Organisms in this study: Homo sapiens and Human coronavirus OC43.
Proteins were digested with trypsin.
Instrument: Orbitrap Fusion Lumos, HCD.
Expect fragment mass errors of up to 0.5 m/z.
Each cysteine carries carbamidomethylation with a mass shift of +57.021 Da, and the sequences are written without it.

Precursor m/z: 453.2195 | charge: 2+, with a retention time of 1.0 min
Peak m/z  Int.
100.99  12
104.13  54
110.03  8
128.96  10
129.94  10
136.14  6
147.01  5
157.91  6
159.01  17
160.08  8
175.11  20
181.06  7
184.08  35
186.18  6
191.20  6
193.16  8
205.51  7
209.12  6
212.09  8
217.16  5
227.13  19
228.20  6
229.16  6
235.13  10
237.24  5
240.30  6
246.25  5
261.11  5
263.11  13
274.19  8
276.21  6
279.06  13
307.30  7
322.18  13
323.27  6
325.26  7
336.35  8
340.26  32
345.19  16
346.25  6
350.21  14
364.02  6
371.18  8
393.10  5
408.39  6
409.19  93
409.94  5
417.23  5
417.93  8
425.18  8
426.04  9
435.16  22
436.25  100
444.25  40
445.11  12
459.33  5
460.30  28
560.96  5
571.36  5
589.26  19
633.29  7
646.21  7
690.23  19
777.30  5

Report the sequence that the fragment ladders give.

Taking the precursor at m/z 453.2195 with its charge of 2+, we get a neutral mass of 904.424 Da.

y ions read from the C-terminal end; the starting point is water plus a proton (19.018):
y1 175.11: +156.09 = R
y2 274.19: +99.08 = V
y3 345.19: +71.00 = A
y4 460.30: +115.11 = D
y5 589.26: +128.96 = E
y6 690.23: +100.97 = T
y7 777.30: +87.07 = S
What remains between the final y ion and the whole peptide (MH+)? 128.13 = K/Q

The peptide comes out as QSTEDAVR, calculated mass 904.425 Da. The steps do not tell K from Q, so the letters chosen there are not shown by the ladders.

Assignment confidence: very strong
Identified fragments:
100.99 a1
175.11 y1
274.19 y2
345.19 y3
444.25 precursor-H2O(2+)
460.30 y4
589.26 y5
690.23 y6
777.30 y7